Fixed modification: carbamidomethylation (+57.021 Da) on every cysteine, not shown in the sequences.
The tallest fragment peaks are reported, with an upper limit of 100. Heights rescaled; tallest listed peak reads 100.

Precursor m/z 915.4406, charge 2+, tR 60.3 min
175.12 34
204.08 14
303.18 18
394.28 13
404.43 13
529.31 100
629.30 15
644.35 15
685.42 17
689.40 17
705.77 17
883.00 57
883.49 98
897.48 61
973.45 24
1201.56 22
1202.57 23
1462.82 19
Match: KEEEIDIDVDDPAVSR
Certainty: 90%
PTMs: none
Formula: C76H124N20O32
Monoisotopic mass: 1828.8691 Da
Mass error: -1.3 ppm
Explained intensity: 40%
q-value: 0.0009
From protein: Transient receptor potential cation channel subfamily M member 1 (TRPM1, Q7Z4N2)
Location: 592-607
Organism: Homo sapiens
Precursor neutral mass: 1828.867 Da
Residues whose order the peaks leave open: K1-I5, D6-I7, D8-D10, P12-S15
Identified fragments: y5 529.31, y1 175.12, y9 973.45, y11 13C 1202.57, y11 1201.56, y6 644.35, b5 629.30

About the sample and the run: The biological source of the sample is Homo sapiens. The sample: material: retinal pigment epithelium, organelle-enriched fraction; clinical group: no AMD (Minnesota Grading System stage 1). The peptides come from proteins digested with trypsin. Source instrument: Orbitrap Fusion Lumos.